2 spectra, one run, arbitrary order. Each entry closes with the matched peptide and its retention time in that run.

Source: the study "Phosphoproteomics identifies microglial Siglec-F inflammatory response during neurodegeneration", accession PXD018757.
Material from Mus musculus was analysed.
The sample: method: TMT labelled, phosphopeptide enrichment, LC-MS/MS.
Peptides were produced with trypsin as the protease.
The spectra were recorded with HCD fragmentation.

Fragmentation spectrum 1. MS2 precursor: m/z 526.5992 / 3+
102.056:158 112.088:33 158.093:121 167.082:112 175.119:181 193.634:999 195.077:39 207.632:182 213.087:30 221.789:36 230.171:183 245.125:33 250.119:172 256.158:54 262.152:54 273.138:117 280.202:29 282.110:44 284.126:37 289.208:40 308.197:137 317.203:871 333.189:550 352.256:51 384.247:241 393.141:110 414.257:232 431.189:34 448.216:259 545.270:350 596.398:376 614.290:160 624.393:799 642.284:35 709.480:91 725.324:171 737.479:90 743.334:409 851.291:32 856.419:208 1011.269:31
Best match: [+229.1629]-SPPLLES[+79.9663]PDASR [almost certain]
Interpreted peaks:
| m/z | ion |
|---|---|
| 102.056 | E immonium |
| 112.088 | R-NH3 immonium |
| 158.093 | y1-NH3 |
| 175.119 | y1 |
| 213.087 | int. PD |
| 230.171 | whole tag |
| 245.125 | y2-NH3 |
| 262.152 | y2 |
| 273.138 | y5²⁺ |
| 284.126 | int. PDA |
| 289.208 | a1 |
| 308.197 | int. PPL |
| 317.203 | b1 |
| 333.189 | y3 |
| 414.257 | b2 |
| 431.189 | y4-NH3 |
| 448.216 | y4 |
| 545.270 | y5 |
| 596.398 | a4 |
| 614.290 | y6-H3PO4 |
| 624.393 | b4 |
| 709.480 | a5 |
| 737.479 | b5 |
| 743.334 | y7-H3PO4 |
| 856.419 | y8-H3PO4 |
Eluted at 72.2 min

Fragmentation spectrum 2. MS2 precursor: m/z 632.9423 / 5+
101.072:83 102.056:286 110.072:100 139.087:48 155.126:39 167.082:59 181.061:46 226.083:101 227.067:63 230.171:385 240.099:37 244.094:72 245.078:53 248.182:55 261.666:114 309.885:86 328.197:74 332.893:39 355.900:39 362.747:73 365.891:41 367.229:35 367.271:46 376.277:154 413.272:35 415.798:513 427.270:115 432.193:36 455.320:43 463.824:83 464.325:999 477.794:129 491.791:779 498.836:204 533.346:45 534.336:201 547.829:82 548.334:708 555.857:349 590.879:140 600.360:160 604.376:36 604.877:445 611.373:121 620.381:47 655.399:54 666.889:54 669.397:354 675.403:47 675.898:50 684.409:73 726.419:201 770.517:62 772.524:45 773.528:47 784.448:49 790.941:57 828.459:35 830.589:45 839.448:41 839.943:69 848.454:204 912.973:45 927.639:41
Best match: [+229.1629]-HK[+229.1629]EELLENEDEQNS[+79.9663]PPK[+229.1629]K[+229.1629] [almost certain]
Interpreted peaks:
| m/z | ion |
|---|---|
| 101.072 | Q immonium |
| 102.056 | E immonium |
| 110.072 | H immonium |
| 226.083 | int. EN-H2O |
| 227.067 | int. ED-H2O |
| 230.171 | whole tag |
| 244.094 | int. EN |
| 245.078 | int. ED |
| 309.885 | y4³⁺ |
| 328.197 | b4³⁺ |
| 362.747 | b2²⁺ |
| 365.891 | b5³⁺ |
| 367.229 | b1 |
| 367.271 | y2²⁺ |
| 376.277 | y1 |
| 415.798 | y3²⁺ |
| 427.270 | b3²⁺ |
| 455.320 | int. PK[+229.1629] |
| 464.325 | y4²⁺ |
| 491.791 | b4²⁺ |
| 498.836 | y5-H3PO4²⁺ |
| 547.829 | y5²⁺ |
| 548.334 | b5²⁺ |
| 555.857 | y6-H3PO4²⁺ |
| 604.877 | b6²⁺ |
| 669.397 | b7²⁺ |
| 684.409 | y8-H3PO4²⁺ |
| 726.419 | b8²⁺ |
| 790.941 | b9²⁺ |
| 830.589 | y3 |
| 839.448 | b10-H2O²⁺ |
| 839.943 | b10-NH3²⁺ |
| 848.454 | b10²⁺ |
| 912.973 | b11²⁺ |
| 927.639 | y4 |
Eluted at 65.5 min